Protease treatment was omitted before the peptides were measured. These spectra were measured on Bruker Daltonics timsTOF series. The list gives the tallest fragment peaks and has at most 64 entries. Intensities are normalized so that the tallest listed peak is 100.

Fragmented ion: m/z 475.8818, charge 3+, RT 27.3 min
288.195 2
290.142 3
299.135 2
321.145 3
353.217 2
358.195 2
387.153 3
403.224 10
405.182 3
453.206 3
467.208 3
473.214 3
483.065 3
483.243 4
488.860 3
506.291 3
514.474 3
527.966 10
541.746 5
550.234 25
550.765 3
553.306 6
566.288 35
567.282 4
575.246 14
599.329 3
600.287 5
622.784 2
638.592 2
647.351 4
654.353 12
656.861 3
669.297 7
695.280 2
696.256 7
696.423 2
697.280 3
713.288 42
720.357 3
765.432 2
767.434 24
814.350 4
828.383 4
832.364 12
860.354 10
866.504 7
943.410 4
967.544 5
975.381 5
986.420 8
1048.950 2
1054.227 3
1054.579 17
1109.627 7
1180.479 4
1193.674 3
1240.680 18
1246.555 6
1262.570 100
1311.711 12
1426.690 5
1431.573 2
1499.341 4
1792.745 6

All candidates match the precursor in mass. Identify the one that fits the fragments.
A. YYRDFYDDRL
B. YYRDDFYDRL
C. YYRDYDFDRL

B, YYRDDFYDRL. Matched b and y ions stand at 6 for A, 8 for B and 6 for C.

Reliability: near certain
Assignments: 1262.570 -> y9; 713.288 -> b5; 566.288 -> y4; 832.364 -> a6; 403.224 -> y3; 860.354 -> b6; 696.256 -> b5-NH3; 541.746 -> y8-NH3++; 943.410 -> y7; 567.282 -> y4 iso1; 828.383 -> y6; 387.153 -> internal RDD; 622.784 -> y9-H2O++; 288.195 -> y2; 695.280 -> b5-H2O; 299.135 -> a2